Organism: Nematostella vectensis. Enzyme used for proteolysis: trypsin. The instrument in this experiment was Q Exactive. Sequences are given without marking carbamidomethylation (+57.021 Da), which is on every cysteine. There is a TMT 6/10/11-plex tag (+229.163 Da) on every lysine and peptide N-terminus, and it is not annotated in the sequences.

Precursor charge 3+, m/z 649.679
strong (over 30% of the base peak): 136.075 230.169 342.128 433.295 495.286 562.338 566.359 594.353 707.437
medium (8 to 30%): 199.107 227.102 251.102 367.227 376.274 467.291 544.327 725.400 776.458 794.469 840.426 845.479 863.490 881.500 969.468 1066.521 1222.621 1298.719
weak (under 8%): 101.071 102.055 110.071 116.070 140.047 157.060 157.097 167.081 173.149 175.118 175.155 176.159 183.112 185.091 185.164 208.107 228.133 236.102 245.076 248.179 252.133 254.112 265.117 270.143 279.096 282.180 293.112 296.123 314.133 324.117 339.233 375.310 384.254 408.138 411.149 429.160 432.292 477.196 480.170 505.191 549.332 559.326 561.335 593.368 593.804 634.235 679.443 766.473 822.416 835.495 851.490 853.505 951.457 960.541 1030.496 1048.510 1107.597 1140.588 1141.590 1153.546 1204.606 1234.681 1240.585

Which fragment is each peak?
[(376.274, "y1 +K"), (433.295, "y2 +G"), (562.338, "y3 +E"), (725.400, "y4 +Y"), (840.426, "y5 +D"), (969.468, "y6 +E"), (1066.521, "y7 +P"), (1153.546, "y8 +S"), (1240.585, "y9 +S"), (367.227, "b1 +H"), (495.286, "b2 +Q"), (594.353, "b3 +V"), (707.437, "b4 +L"), (794.469, "b5 +S"), (881.500, "b6 +S"), (1107.597, "b8 +PE"), (1222.621, "b9 +D"), (544.327, "y3-H2O"), (822.416, "y5-H2O"), (951.457, "y6-H2O"), (1048.510, "y7-H2O"), (776.458, "b5-H2O"), (863.490, "b6-H2O"), (960.541, "b7-H2O"), (1204.606, "b9-H2O"), (339.233, "a1"), (467.291, "a2"), (566.359, "a3"), (679.443, "a4"), (766.473, "a5"), (853.505, "a6"), (157.097, "internal SP-CO"), (167.081, "internal SP-H2O"), (185.091, "internal SP"), (199.107, "internal PE-CO"), (227.102, "internal PE"), (228.133, "internal QV"), (245.076, "internal ED"), (251.102, "internal DY-CO"), (265.117, "internal YE-CO"), (279.096, "internal DY"), (293.112, "internal YE"), (296.123, "internal SPE-H2O"), (314.133, "internal SPE"), (324.117, "internal PED-H2O"), (342.128, "internal PED"), (408.138, "internal EDY"), (429.160, "internal SPED"), (505.191, "internal PEDY"), (634.235, "internal PEDYE"), (101.071, "Imm-Q"), (102.055, "Imm-E"), (110.071, "Imm-H"), (136.075, "Imm-Y"), (230.169, "tag ion")]

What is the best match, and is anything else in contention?
HQVLSSPEDYEGK (confidence 99%)

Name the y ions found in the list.
y1, y2, y3, y4, y5, y6, y7, y8 and y9.